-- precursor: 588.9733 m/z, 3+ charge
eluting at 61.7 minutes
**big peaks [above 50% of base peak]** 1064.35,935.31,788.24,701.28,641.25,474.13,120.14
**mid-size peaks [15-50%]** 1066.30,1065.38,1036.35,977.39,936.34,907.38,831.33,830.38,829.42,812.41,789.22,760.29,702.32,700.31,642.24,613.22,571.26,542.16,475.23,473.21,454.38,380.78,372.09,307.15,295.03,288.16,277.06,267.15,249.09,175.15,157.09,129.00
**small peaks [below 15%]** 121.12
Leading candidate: AGQREVFFELNGQ[+0.9840]LR
Confidence: 50%
Alternatives: AGQREVFFELN[+0.9840]GQLR 50%
Fragment assignments for the leading candidate:
y1 175.15
y2 288.16
y4 474.13
y5(2+) 295.03
y6 701.28
y7 830.38
y8 977.39
b2 129.00
b5 542.16
b6 641.25
b7 788.24
b8 935.31
b9 1064.35
y1-18 157.09
y5-17 571.26
F immonium 120.14
y4 13C 475.23
b7 13C 789.22
y7 13C 831.33
b8 13C 936.34
b9 13C 1065.38

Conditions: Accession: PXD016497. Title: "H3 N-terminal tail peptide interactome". Source organism: Xenopus laevis. The proteins had been digested by trypsin. Precursors were fragmented using HCD; instrument: Orbitrap Fusion. Low-resolution MS/MS; allow 0.5 m/z on fragment masses.